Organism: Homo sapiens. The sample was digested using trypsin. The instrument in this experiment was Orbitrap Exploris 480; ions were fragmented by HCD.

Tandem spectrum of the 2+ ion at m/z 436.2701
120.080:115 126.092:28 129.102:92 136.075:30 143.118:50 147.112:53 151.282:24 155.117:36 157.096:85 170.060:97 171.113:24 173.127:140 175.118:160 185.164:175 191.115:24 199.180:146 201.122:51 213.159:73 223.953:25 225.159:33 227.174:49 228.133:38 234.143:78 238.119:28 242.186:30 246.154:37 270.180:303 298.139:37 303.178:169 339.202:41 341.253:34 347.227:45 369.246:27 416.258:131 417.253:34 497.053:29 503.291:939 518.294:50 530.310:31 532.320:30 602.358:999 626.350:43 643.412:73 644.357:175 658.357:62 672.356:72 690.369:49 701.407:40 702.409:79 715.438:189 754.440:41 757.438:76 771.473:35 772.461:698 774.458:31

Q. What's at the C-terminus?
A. The residue is arginine (R).

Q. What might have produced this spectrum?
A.
1. VGIVSLGAR (99%)

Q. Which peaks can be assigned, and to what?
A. 129.102 (a2), 143.118 (internal GI-CO), 157.096 (b2), 171.113 (internal GI), 173.127 (internal SL-CO), 175.118 (y1), 185.164 (internal IV-CO), 201.122 (internal SL), 213.159 (internal IV), 242.186 (a3), 246.154 (y2), 270.180 (b3), 303.178 (y3), 341.253 (a4), 369.246 (b4), 416.258 (y4), 503.291 (y5), 602.358 (y6), 715.438 (y7), 772.461 (y8)

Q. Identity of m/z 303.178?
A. mz=303.178; ion=y3; description=the last 3 residues (GAR), charge 1+

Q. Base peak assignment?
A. The identity of the m/z 602.358 peak is y6: the last 6 residues (VSLGAR), charge 1+.